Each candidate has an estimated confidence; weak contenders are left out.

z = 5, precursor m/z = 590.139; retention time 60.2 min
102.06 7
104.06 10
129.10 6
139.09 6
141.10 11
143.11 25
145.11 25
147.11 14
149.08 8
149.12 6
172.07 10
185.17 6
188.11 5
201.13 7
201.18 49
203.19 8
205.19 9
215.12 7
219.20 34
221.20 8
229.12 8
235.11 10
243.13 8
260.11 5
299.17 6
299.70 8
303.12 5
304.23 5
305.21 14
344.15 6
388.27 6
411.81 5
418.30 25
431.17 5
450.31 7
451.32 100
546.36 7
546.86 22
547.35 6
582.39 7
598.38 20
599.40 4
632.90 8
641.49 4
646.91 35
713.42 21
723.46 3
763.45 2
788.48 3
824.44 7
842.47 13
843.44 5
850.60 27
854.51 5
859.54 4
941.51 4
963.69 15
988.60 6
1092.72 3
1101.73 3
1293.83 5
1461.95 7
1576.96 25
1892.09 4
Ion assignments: 451.32 -> y1 +K(+304.21), 598.38 -> y2 +F, 299.70 -> y2 2+, 713.42 -> y3 +D, 842.47 -> y4 +E, 941.51 -> y5 +V, 418.30 -> b1 +(+304.21)-L, 850.60 -> b2 +K(+304.21), 963.69 -> b3 +L, 1092.72 -> b4 +E, 546.86 -> b4 2+, 582.39 -> b5 2+ +A, 646.91 -> b6 2+ +E, 1576.96 -> b9 +LGN, 854.51 -> b10 2+ +M, 824.44 -> y4-H2O, 172.07 -> int(GN), 201.13 -> int(VE-CO), 229.12 -> int(VE), 243.13 -> int(LE), 260.11 -> int(MQ), 299.17 -> int(QGL), 344.15 -> int(VED), 431.17 -> int(GNMQ), 104.06 -> imm. M
Proposed peptide: (+304.21)-LK(+304.21)LEAELGNMQGLVEDFK(+304.21) (0.99)
Modifications: an iTRAQ 8-plex tag on the N-terminus, an iTRAQ 8-plex tag on K2 and an iTRAQ 8-plex tag on K18; Calculated monoisotopic mass: 2945.6664 Da; Share of listed intensity explained: 53%; Bonds covered: 13 of 17; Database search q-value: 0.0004; Protein: Keratin, type II cytoskeletal 8 (KRT8, P05787); Protein positions: 159-176; Stretches of unproven order: L7-N9, Q11-L13

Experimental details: Biological source: Homo sapiens. enzyme=trypsin. Tandem mass spectra were obtained on TripleTOF 5600.